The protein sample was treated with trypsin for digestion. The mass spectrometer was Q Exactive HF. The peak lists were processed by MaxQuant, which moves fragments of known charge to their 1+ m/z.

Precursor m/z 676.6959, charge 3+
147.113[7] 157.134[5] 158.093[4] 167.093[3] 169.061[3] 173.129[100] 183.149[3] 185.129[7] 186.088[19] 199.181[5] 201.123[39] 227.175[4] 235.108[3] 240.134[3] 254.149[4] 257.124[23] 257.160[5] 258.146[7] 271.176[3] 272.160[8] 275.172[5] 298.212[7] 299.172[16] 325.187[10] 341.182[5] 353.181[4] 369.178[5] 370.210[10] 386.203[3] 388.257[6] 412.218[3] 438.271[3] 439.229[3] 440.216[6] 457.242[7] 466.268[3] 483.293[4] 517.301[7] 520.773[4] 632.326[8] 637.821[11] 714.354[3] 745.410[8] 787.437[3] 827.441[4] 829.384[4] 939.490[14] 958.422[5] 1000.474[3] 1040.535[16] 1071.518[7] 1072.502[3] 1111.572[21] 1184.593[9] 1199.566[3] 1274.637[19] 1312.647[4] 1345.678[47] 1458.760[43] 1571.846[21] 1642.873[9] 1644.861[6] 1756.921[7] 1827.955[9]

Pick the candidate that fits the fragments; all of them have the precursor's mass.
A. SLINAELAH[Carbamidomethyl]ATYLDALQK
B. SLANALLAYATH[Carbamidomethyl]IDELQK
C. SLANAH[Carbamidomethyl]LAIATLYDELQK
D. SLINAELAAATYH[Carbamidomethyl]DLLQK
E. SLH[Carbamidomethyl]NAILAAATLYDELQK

Choice B (SLANALLAYATH[Carbamidomethyl]IDELQK).

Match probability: 90%
Peak assignments:
147.113  y1
275.172  y2
388.257  y3
517.301  y4
632.326  y5
745.410  y6
939.490  y7
1040.535  y8
520.773  y8 2+
1111.572  y9
1274.637  y10
637.821  y10 2+
1345.678  y11
1458.760  y12
1571.846  y13
1642.873  y14
1756.921  y15
1827.955  y16
201.123  b2
272.160  b3
386.203  b4
457.242  b5
257.160  y2-H2O
258.146  y2-NH3
254.149  b3-H2O
369.178  b4-NH3
439.229  b5-H2O
440.216  b5-NH3
173.129  a2
157.134  internal LA-CO
158.093  internal AN-CO
185.129  internal LA
186.088  internal AN
199.181  internal LL-CO
227.175  internal LL
235.108  internal AY
257.124  internal ANA
298.212  internal ALL
299.172  internal LAN
370.210  internal LANA